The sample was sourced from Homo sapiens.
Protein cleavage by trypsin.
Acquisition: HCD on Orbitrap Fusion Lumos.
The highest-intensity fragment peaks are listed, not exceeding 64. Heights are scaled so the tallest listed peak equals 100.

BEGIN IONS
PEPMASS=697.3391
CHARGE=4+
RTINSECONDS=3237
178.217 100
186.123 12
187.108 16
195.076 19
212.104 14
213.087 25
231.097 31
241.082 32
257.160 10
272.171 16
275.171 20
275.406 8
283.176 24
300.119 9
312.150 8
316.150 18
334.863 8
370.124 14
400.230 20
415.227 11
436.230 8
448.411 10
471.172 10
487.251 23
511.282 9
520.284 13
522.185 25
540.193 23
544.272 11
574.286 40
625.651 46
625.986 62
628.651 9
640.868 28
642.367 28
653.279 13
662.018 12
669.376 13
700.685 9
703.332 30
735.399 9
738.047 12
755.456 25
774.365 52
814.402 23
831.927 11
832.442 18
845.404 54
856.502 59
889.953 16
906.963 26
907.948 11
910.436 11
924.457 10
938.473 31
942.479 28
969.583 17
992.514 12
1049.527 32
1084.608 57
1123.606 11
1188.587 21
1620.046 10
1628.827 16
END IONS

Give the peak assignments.
* 231.097 = a(2)
* 241.082 = b(2)-H2O
* 257.160 = y(2)-H2O
* 275.171 = y(2)
* 283.176 = GKP internal
* 300.119 = SPD internal
* 316.150 = SID internal
* 370.124 = b(3)-H2O
* 471.172 = b(4)-H2O
* 487.251 = y(4)
* 544.272 = y(9)^2
* 574.286 = y(5)
* 628.651 = y(17)^3
* 703.332 = y(6)
* 774.365 = y(7)
* 814.402 = y(14)^2
* 845.404 = y(8)
* 906.963 = y(16)^2
* 942.479 = y(17)^2
* 1049.527 = y(19)^2
* 1188.587 = y(10)

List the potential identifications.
{"EEETSIDVAGKPNEVTK(+114.04)AAESPDQK": "99%"}

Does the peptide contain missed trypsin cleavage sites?
No site was missed.

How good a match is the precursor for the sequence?
The error is +0.7 ppm relative to the theoretical m/z of 697.3386.